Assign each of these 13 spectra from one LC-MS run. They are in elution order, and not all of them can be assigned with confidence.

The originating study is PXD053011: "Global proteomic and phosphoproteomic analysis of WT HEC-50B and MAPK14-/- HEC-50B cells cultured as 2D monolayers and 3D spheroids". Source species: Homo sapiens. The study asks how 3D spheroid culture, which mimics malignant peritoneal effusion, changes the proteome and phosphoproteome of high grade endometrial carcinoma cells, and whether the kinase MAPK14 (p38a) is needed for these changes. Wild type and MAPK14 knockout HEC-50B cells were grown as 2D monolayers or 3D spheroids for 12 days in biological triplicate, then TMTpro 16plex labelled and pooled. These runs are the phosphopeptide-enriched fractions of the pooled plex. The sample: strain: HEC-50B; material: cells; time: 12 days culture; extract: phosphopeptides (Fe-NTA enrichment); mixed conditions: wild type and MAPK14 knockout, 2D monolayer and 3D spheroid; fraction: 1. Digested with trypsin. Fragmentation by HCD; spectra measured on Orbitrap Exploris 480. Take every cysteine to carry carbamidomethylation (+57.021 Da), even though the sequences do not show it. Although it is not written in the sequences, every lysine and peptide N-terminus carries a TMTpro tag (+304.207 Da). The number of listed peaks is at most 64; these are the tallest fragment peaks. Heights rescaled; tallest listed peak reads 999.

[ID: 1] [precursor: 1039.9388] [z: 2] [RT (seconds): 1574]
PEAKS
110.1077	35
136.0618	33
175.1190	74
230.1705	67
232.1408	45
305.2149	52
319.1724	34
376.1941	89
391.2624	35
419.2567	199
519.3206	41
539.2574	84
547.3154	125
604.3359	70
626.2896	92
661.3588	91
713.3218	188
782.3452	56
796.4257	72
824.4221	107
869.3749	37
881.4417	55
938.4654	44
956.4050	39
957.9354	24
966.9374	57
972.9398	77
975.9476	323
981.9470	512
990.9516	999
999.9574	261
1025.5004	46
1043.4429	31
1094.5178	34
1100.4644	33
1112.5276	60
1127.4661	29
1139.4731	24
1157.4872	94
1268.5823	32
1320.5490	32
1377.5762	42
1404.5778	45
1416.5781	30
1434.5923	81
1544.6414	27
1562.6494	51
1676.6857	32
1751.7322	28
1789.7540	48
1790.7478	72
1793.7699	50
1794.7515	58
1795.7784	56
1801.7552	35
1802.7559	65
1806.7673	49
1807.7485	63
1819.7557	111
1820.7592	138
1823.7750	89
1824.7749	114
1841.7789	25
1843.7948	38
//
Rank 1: NQGGYGGSSSS[Phospho]SSYGSGR
How sure: probable, 90%
Lower-ranked matches: n/a
Molecular formula: C74[13C]7H125N24[15N]2O36P
Calculated mass: 2077.8663 Da
Matched intensity: 55%
Bonds covered: 16 of 17
Annotated peaks: 175.1190 (y(1)); 232.1408 (y(2)); 305.2149 (cleaved tag); 319.1724 (y(3)); 376.1941 (y(4)); 391.2624 (a(1)); 419.2567 (b(1)); 519.3206 (a(2)); 539.2574 (y(5)); 547.3154 (b(2)); 604.3359 (b(3)); 626.2896 (y(6)); 661.3588 (b(4)); 713.3218 (y(7)); 782.3452 (y(8)-98); 796.4257 (a(5)); 824.4221 (b(5)); 869.3749 (y(9)-98); 881.4417 (b(6)); 938.4654 (b(7)); 956.4050 (y(10)-98); 990.9516 (p-98^2+); 1025.5004 (b(8)); 1043.4429 (y(11)-98); 1094.5178 (b(9)-18); 1100.4644 (y(12)-98); 1112.5276 (b(9)); 1157.4872 (y(13)-98); 1268.5823 (b(11)-98); 1320.5490 (y(14)-98); 1377.5762 (y(15)-98); 1434.5923 (y(16)-98); 1562.6494 (y(17)-98)

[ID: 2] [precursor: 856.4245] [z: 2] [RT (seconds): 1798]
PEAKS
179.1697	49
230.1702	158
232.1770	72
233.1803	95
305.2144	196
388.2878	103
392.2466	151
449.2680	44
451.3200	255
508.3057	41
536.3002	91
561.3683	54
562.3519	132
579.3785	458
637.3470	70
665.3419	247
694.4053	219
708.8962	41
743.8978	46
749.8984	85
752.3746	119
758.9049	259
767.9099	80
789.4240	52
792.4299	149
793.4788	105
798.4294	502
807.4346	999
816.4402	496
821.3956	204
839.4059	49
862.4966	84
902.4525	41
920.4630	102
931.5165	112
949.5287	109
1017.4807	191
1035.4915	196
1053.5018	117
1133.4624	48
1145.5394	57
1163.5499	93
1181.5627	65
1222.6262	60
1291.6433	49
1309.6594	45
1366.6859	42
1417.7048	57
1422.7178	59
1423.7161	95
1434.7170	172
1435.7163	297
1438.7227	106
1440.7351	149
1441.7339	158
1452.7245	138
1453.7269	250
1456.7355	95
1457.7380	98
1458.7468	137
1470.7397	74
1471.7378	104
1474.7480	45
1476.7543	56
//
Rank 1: SGSESS[Phospho]VDQK
How sure: secure, 98%
Lower-ranked matches: n/a
Molecular formula: C55[13C]14H117N14[15N]4O29P
Calculated mass: 1710.8323 Da
Matched intensity: 45%
Bonds covered: 9 of 9
Annotated peaks: 305.2144 (cleaved tag); 392.2466 (b(1)); 449.2680 (b(2)); 451.3200 (y(1)); 508.3057 (a(3)); 536.3002 (b(3)); 561.3683 (y(2)-18); 562.3519 (y(2)-17); 579.3785 (y(2)); 637.3470 (a(4)); 665.3419 (b(4)); 694.4053 (y(3)); 752.3746 (b(5)); 793.4788 (y(4)); 807.4346 (p-98^2+); 821.3956 (b(6)-98); 862.4966 (y(5)-98); 920.4630 (b(7)-98); 949.5287 (y(6)-98); 1035.4915 (b(8)-98); 1133.4624 (b(8)); 1163.5499 (b(9)-98); 1222.6262 (y(9)-98)

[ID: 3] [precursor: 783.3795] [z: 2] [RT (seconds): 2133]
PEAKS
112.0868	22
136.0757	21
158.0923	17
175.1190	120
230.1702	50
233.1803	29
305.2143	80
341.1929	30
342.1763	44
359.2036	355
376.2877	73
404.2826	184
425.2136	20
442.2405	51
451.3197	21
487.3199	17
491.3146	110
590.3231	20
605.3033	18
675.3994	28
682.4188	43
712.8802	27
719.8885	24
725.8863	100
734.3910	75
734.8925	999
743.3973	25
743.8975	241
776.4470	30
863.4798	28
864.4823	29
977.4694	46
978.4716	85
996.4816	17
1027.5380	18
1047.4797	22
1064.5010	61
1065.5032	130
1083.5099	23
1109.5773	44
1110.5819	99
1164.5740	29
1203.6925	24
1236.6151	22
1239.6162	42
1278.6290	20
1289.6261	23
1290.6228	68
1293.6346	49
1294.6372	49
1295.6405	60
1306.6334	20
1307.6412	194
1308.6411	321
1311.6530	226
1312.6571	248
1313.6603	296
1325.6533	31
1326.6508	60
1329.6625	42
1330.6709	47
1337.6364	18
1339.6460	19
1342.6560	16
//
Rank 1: VSPSTSYT[Phospho]PSR
How sure: secure, 99%
Lower-ranked matches: n/a
Molecular formula: C58[13C]7H106N15[15N]2O25P
Calculated mass: 1564.7459 Da
Matched intensity: 27%
Bonds covered: 7 of 10
Annotated peaks: 112.0868 (imm. R-17); 136.0757 (imm. Y); 158.0923 (y(1)-17); 175.1190 (y(1)); 305.2143 (cleaved tag); 341.1929 (y(3)-18); 342.1763 (y(3)-17); 359.2036 (y(3)); 376.2877 (a(1)); 404.2826 (b(1)); 442.2405 (y(4)-98); 491.3146 (b(2)); 605.3033 (y(5)-98); 675.3994 (b(4)); 734.3910 (p-98^2+); 776.4470 (b(5)); 863.4798 (b(6)); 864.4823 (b(6) iso1); 977.4694 (y(9)-98); 1064.5010 (y(10)-98); 1109.5773 (b(8)-98)

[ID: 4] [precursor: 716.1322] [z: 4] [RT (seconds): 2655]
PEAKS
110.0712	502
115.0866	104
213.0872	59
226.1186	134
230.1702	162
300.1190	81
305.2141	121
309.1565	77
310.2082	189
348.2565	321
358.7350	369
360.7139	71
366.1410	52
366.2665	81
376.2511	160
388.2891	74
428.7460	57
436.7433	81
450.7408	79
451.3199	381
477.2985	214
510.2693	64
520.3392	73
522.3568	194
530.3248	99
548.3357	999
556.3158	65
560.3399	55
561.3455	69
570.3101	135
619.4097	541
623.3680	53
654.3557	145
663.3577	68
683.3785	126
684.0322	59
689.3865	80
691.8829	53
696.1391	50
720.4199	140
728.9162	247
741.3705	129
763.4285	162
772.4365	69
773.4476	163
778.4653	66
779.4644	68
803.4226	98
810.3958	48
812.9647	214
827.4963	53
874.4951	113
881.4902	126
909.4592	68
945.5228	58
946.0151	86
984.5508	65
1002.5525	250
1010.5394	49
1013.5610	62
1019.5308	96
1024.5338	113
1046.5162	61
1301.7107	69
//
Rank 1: ATAPQTQHVS[Phospho]PMRQVEPPAK
How sure: secure, 99%
Lower-ranked matches: n/a
Molecular formula: C109[13C]14H204N31[15N]4O38PS
Calculated mass: 2860.4916 Da
Matched intensity: 70%
Bonds covered: 12 of 19
Annotated peaks: 110.0712 (imm. H); 226.1186 (int. PQ); 305.2141 (cleaved tag); 310.2082 (y(3)^2+); 348.2565 (a(1)); 358.7350 (y(4)^2+); 376.2511 (b(1)); 451.3199 (y(1)); 477.2985 (b(2)); 520.3392 (a(3)); 522.3568 (y(2)); 530.3248 (b(3)-18); 548.3357 (b(3)); 570.3101 (b(8)^2+); 619.4097 (y(3)); 654.3557 (b(10)-98^2+); 728.9162 (y(10)^2+); 741.3705 (int. PMRQVE); 763.4285 (y(11)-98^2+); 773.4476 (b(5)); 812.9647 (y(12)-98^2+); 827.4963 (y(5)-18); 874.4951 (b(6)); 881.4902 (y(13)-98^2+); 945.5228 (y(14)-98^2+); 984.5508 (b(7)-18); 1002.5525 (b(7)); 1024.5338 (b(16)-98^2+)

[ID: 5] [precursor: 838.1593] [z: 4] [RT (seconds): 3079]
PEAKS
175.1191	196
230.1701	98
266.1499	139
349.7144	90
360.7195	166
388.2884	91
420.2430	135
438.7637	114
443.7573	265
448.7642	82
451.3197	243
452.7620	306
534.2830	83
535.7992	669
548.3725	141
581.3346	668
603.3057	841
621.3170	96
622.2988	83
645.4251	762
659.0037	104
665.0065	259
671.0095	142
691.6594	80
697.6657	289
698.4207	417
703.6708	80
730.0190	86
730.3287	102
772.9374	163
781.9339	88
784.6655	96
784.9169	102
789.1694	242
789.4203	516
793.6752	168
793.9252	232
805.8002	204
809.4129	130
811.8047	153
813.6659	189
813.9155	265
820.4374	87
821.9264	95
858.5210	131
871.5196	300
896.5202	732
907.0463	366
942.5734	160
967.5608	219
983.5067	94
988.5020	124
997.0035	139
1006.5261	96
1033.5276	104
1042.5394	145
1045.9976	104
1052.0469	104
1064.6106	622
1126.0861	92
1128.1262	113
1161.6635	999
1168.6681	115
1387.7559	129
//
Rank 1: SATRPSPS[Phospho]PERSS[Phospho]TGPEPPAPTPLLAER
How sure: outside chance, 20%
Lower-ranked matches: SATRPSPS[Phospho]PERS[Phospho]STGPEPPAPTPLLAER (outside chance, 20%); SATRPSPS[Phospho]PERSST[Phospho]GPEPPAPTPLLAER (outside chance, 15%); SATRPS[Phospho]PSPERSS[Phospho]TGPEPPAPTPLLAER (outside chance, 10%)
The peaks do not settle the modification site.
Annotated peaks for the first candidate: 175.1191 (y(1)); 266.1499 (int. PPA); 349.7144 (y(6)^2+); 360.7195 (b(4)^2+); 443.7573 (b(6)-18^2+); 448.7642 (y(8)^2+); 452.7620 (b(6)^2+); 535.7992 (b(8)-98^2+); 581.3346 (y(11)^2+); 698.4207 (y(6)); 730.3287 (b(17)^3+); 813.6659 (p-98^4+); 813.9155 (p-98^4+ iso1); 896.5202 (y(8)); 967.5608 (y(9)); 1042.5394 (y(20)-98^2+); 1045.9976 (b(17)-98^2+); 1064.6106 (y(10)); 1161.6635 (y(11)); 1387.7559 (y(13))

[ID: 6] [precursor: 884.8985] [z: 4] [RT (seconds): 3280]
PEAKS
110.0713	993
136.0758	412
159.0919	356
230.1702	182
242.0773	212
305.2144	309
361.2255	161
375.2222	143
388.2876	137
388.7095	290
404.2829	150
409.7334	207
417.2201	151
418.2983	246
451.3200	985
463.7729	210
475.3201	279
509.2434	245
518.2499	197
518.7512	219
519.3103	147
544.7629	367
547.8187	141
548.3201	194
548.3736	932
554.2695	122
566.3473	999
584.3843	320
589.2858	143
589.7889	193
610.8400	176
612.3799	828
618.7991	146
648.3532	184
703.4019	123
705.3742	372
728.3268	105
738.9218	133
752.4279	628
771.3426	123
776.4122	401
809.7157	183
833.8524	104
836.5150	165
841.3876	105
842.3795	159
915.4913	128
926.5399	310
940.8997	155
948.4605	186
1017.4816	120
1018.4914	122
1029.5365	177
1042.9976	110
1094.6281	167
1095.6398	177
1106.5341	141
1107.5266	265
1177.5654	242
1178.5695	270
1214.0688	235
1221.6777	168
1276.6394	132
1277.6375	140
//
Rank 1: IGHHS[Phospho]TSDDS[Phospho]SAYRSVDEVNYWDK
How sure: outside chance, 30%
Lower-ranked matches: IGHHS[Phospho]TSDDSS[Phospho]AYRSVDEVNYWDK (outside chance, 25%); IGHHS[Phospho]TSDDSSAYRS[Phospho]VDEVNYWDK (outside chance, 20%); IGHHS[Phospho]TSDDSSAY[Phospho]RSVDEVNYWDK (outside chance, 5%)
The peaks do not settle the modification site.
Annotated peaks for the first candidate: 110.0713 (imm. H); 136.0758 (imm. Y); 159.0919 (imm. W); 305.2144 (cleaved tag); 375.2222 (b(4)^2+); 409.7334 (b(5)-98^2+); 418.2983 (b(1)); 451.3200 (y(1)); 475.3201 (b(2)); 509.2434 (b(6)^2+); 566.3473 (y(2)); 584.3843 (a(3)); 612.3799 (b(3)); 618.7991 (b(9)-98^2+); 752.4279 (y(3)); 915.4913 (y(4)); 1017.4816 (b(6)); 1018.4914 (b(6) iso1); 1029.5365 (y(5))

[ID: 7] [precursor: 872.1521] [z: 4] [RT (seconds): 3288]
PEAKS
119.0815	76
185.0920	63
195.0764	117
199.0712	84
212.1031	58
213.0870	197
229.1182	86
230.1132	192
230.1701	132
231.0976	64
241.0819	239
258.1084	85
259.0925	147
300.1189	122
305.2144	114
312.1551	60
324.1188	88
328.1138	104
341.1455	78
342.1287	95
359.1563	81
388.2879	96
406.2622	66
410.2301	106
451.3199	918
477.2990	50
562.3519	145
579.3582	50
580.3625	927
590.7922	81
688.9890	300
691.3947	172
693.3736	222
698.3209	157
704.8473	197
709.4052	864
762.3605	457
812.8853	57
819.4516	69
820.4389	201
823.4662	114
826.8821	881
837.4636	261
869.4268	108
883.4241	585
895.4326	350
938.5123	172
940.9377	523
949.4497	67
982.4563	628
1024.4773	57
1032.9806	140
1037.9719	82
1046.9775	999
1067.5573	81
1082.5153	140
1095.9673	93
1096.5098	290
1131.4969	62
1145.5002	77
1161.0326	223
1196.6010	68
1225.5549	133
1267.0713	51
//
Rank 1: TATDSDERIDDEIDT[Phospho]EVEETQEEK
How sure: secure, 99%
Lower-ranked matches: n/a
Molecular formula: C127[13C]14H228N31[15N]4O64P
Calculated mass: 3484.5751 Da
Matched intensity: 83%
Bonds covered: 19 of 23
Annotated peaks: 212.1031 (int. TQ-18); 213.0870 (int. ET-18); 229.1182 (int. ID); 230.1132 (int. TQ); 231.0976 (int. ET); 241.0819 (int. EE-18); 258.1084 (int. QE); 259.0925 (int. EE); 305.2144 (cleaved tag); 341.1455 (int. ETQ-18); 359.1563 (int. ETQ); 406.2622 (b(1)); 410.2301 (y(4)-18^2+); 451.3199 (y(1)); 477.2990 (b(2)); 562.3519 (y(2)-18); 580.3625 (y(2)); 590.7922 (b(8)^2+); 691.3947 (y(3)-18); 693.3736 (b(4)); 704.8473 (b(10)^2+); 709.4052 (y(3)); 762.3605 (b(11)^2+); 819.4516 (y(4)-18); 820.4389 (y(4)-17); 826.8821 (b(12)^2+); 837.4636 (y(4)); 883.4241 (b(13)^2+); 895.4326 (b(6)); 938.5123 (y(5)); 940.9377 (b(14)^2+); 982.4563 (b(15)-98^2+); 1024.4773 (b(7)); 1046.9775 (b(16)-98^2+); 1067.5573 (y(6)); 1095.9673 (b(16)^2+); 1096.5098 (b(17)-98^2+); 1145.5002 (b(17)^2+); 1161.0326 (b(18)-98^2+); 1196.6010 (y(7)); 1225.5549 (b(19)-98^2+)

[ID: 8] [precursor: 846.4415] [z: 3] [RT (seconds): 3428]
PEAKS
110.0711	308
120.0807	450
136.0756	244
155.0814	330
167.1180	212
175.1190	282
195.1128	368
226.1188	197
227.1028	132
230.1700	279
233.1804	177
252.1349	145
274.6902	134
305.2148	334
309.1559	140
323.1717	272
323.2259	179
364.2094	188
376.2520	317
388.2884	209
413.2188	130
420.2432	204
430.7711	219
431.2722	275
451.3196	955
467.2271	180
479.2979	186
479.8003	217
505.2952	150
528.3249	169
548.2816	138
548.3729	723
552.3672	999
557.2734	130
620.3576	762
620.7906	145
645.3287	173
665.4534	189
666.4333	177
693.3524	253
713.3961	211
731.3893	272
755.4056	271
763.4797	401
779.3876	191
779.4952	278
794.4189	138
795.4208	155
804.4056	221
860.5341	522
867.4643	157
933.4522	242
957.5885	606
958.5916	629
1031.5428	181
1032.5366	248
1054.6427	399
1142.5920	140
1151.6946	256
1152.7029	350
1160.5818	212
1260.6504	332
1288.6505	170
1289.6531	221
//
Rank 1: RGSLGEEGS[Phospho]EPPPPPPLPLAR
How sure: uncertain, 60%
Lower-ranked matches: RGS[Phospho]LGEEGSEPPPPPPLPLAR (outside chance, 30%)
The peaks do not settle the modification site.
Annotated peaks for the first candidate: 175.1190 (y(1)); 305.2148 (cleaved tag); 430.7711 (y(8)^2+); 479.2979 (y(9)^2+); 479.8003 (y(9)^2+ iso1); 666.4333 (y(6)); 693.3524 (b(11)-98^2+); 763.4797 (y(7)); 860.5341 (y(8)); 957.5885 (y(9)); 958.5916 (y(9) iso1); 1054.6427 (y(10)); 1151.6946 (y(11)); 1152.7029 (y(11) iso1); 1288.6505 (b(10)-98); 1289.6531 (b(10)-98 iso1)

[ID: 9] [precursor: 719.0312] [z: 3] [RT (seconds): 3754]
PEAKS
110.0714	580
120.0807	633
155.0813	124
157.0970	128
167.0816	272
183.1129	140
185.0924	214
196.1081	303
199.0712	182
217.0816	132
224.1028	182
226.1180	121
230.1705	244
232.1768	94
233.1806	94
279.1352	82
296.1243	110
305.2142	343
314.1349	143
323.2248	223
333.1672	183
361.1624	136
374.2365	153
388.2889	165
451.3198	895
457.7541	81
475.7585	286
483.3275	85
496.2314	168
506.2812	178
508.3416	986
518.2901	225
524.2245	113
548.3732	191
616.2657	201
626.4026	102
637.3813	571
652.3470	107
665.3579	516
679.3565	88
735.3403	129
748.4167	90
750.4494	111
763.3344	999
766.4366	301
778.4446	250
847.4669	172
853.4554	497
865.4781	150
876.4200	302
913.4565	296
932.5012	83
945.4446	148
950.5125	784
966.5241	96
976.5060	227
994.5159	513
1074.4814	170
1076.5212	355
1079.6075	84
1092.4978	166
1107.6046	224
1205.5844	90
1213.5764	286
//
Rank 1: S[Phospho]SGFISELPSEEGK
How sure: favoured, 80%
Lower-ranked matches: SS[Phospho]GFISELPSEEGK (outside chance, 20%)
The peaks do not settle the modification site.
Annotated peaks for the first candidate: 120.0807 (imm. F); 157.0970 (int. PS-28); 167.0816 (int. PS-18); 185.0924 (int. PS); 199.0712 (int. SE-18); 217.0816 (int. SE); 296.1243 (int. PSE-18); 305.2142 (cleaved tag); 314.1349 (int. PSE); 451.3198 (y(1)); 475.7585 (y(6)^2+); 508.3416 (y(2)); 518.2901 (b(3)-98); 616.2657 (b(3)); 637.3813 (y(3)); 665.3579 (b(4)-98); 735.3403 (a(4)); 748.4167 (y(4)-18); 763.3344 (b(4)); 778.4446 (b(5)-98); 853.4554 (y(5)); 865.4781 (b(6)-98); 876.4200 (b(5)); 932.5012 (y(6)-18); 945.4446 (b(6)-18); 950.5125 (y(6)); 994.5159 (b(7)-98); 1074.4814 (b(7)-18); 1092.4978 (b(7)); 1107.6046 (b(8)-98); 1205.5844 (b(8))

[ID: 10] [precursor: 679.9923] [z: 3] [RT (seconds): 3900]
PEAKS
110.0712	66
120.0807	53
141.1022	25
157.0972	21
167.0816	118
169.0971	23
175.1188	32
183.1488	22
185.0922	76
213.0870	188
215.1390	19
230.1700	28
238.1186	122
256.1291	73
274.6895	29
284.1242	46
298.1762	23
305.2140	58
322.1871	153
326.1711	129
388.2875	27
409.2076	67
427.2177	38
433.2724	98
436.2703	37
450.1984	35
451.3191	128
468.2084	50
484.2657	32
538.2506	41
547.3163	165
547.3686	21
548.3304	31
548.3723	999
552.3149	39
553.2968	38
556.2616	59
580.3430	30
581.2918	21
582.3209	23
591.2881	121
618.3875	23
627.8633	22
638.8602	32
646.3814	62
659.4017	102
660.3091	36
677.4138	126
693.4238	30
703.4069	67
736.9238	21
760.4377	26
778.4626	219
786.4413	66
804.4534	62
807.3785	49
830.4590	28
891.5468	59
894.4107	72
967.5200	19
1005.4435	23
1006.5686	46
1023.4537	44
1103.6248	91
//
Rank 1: QNVGTLESFS[Phospho]PGDFR
How sure: secure, 98%
Lower-ranked matches: n/a
Molecular formula: C80[13C]7H134N21[15N]2O31P
Calculated mass: 2036.9529 Da
Matched intensity: 25%
Bonds covered: 8 of 14
Annotated peaks: 120.0807 (imm. F); 175.1188 (y(1)); 305.2140 (cleaved tag); 322.1871 (y(2)); 433.2724 (b(1)); 547.3163 (b(2)); 591.2881 (y(5)); 618.3875 (a(3)); 646.3814 (b(3)); 660.3091 (y(6)-98); 703.4069 (b(4)); 786.4413 (b(5)-18); 804.4534 (b(5)); 807.3785 (y(7)-98); 894.4107 (y(8)-98); 1023.4537 (y(9)-98)

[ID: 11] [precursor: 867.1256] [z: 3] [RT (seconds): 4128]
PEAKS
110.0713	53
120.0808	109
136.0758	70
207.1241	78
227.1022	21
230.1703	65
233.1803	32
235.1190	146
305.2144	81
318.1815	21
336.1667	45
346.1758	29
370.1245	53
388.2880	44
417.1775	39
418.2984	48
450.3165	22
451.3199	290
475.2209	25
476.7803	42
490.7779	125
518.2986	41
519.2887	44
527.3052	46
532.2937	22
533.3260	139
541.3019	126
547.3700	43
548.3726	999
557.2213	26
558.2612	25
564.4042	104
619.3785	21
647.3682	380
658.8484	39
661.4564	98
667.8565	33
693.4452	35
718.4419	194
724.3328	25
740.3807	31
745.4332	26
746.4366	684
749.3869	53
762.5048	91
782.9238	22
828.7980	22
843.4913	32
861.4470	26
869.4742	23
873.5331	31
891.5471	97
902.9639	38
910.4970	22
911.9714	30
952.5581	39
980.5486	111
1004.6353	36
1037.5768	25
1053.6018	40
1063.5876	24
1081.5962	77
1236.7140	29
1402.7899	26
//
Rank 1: LDNVPHTPS[Phospho]SYIETLPK
How sure: favoured, 75%
Lower-ranked matches: LDNVPHTPSS[Phospho]YIETLPK (outside chance, 20%)
The peaks do not settle the modification site.
Annotated peaks for the first candidate: 110.0713 (imm. H); 136.0758 (imm. Y); 207.1241 (int. PH-28); 235.1190 (int. PH); 305.2144 (cleaved tag); 336.1667 (int. PHT); 418.2984 (b(1)); 451.3199 (y(1)); 490.7779 (b(6)^2+); 532.2937 (b(7)-18^2+); 533.3260 (b(2)); 541.3019 (b(7)^2+); 548.3726 (y(2)); 619.3785 (a(3)); 647.3682 (b(3)); 661.4564 (y(3)); 667.8565 (b(10)-98^2+); 718.4419 (a(4)); 746.4366 (b(4)); 749.3869 (b(11)-98^2+); 762.5048 (y(4)); 843.4913 (b(5)); 861.4470 (p-17^3+); 873.5331 (y(5)-18); 891.5471 (y(5)); 952.5581 (a(6)); 980.5486 (b(6)); 1004.6353 (y(6)); 1053.6018 (a(7)); 1063.5876 (b(7)-18); 1081.5962 (b(7)); 1236.7140 (y(8)-18)

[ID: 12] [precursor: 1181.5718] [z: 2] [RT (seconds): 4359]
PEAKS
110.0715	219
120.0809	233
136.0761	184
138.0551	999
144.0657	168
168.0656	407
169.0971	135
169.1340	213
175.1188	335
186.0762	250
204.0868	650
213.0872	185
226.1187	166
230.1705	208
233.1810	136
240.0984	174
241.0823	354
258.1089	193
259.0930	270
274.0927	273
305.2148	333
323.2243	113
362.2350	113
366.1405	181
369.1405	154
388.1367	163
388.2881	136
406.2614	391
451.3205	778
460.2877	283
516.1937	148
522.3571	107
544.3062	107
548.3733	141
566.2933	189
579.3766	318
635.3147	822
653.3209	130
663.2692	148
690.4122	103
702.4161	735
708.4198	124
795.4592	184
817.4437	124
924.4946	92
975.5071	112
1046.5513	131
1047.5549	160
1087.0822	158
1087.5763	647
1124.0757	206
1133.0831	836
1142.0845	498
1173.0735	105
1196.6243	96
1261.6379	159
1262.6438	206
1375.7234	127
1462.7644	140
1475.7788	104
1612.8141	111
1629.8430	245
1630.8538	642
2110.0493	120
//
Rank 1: TCS[Phospho]PASLSQASADLEATLR
How sure: secure, 98%
Lower-ranked matches: n/a
Molecular formula: C88[13C]7H162N25[15N]2O38PS
Calculated mass: 2361.1208 Da
Matched intensity: 26%
Bonds covered: 10 of 18
Annotated peaks: 175.1188 (y(1)); 305.2148 (cleaved tag); 406.2614 (b(1)); 460.2877 (y(4)); 566.2933 (b(2)); 635.3147 (b(3)-98); 702.4161 (y(6)); 817.4437 (y(7)); 975.5071 (y(9)); 1046.5513 (y(10)); 1047.5549 (y(10) iso1); 1261.6379 (y(12)); 1262.6438 (y(12) iso1); 1612.8141 (y(16)-17); 1629.8430 (y(16))

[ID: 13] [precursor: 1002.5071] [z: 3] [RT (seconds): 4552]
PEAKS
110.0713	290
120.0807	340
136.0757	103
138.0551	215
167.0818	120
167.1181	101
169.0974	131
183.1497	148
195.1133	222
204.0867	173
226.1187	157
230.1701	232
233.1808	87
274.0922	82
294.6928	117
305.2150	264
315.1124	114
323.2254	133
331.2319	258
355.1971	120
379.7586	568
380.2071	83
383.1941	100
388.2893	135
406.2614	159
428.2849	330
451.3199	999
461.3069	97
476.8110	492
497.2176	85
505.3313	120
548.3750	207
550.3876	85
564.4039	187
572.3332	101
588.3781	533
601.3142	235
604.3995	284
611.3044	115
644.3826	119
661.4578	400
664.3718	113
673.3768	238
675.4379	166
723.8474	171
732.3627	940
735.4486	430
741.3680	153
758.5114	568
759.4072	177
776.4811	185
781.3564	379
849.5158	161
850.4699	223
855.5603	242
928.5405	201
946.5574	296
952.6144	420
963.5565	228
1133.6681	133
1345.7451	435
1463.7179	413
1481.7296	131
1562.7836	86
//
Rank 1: RGGS[Phospho]DTNLNFDVPDGILDFHK
How sure: secure, 98%
Lower-ranked matches: n/a
Molecular formula: C117[13C]14H204N31[15N]4O43P
Calculated mass: 3004.4941 Da
Matched intensity: 47%
Bonds covered: 9 of 20
Annotated peaks: 110.0713 (imm. H); 120.0807 (imm. F); 294.6928 (y(2)^2+); 305.2150 (cleaved tag); 380.2071 (b(5)-98^2+); 383.1941 (int. PDGI); 451.3199 (y(1)); 588.3781 (y(2)); 601.3142 (b(9)-98^2+); 611.3044 (int. PDGILD); 644.3826 (b(4)-98); 664.3718 (y(9)-18^2+); 673.3768 (y(9)^2+); 723.8474 (b(10)^2+); 732.3627 (b(11)-98^2+); 735.4486 (y(3)); 759.4072 (b(5)-98); 781.3564 (b(11)^2+); 850.4699 (y(4)); 963.5565 (y(5)); 1133.6681 (y(7)); 1345.7451 (y(9)); 1463.7179 (b(11)-98); 1562.7836 (b(12)-98)